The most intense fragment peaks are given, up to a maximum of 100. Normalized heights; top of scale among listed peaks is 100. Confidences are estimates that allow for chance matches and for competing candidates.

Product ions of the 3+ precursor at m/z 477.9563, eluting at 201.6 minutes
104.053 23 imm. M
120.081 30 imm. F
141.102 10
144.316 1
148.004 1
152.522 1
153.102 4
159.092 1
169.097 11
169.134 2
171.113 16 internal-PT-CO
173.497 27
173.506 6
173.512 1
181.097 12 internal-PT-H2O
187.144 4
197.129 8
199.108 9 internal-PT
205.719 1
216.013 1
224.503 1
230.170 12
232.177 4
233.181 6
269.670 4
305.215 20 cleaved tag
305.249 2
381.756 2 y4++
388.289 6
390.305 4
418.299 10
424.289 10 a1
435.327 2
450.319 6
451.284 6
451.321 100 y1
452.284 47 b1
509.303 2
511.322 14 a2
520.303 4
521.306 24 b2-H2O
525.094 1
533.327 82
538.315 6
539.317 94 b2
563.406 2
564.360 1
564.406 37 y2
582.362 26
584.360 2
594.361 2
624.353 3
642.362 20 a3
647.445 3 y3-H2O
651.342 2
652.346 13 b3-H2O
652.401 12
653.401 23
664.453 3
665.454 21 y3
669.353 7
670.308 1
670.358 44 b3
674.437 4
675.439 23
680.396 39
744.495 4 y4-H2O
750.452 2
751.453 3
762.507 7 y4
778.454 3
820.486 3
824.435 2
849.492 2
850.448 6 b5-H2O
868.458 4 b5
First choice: [+304.2071]-FSMPTLK[+304.2071], 0.99
PTMs: a TMTpro tag on the N-terminus and a TMTpro tag on K7
Theoretical neutral mass: 1430.8453 Da
Error: +1.3 ppm
Explained intensity: 58%
Bonds covered: 6 of 6
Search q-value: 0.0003
Protein: AHNAK nucleoprotein (Ahnak, E9Q616)
Precursor neutral mass: 1430.847 Da

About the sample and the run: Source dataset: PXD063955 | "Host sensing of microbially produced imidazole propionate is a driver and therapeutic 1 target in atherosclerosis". Organism(s): Mus musculus. Proteins were cut into peptides with trypsin. Fragmentation was carried out by HCD, with Orbitrap Fusion as the instrument.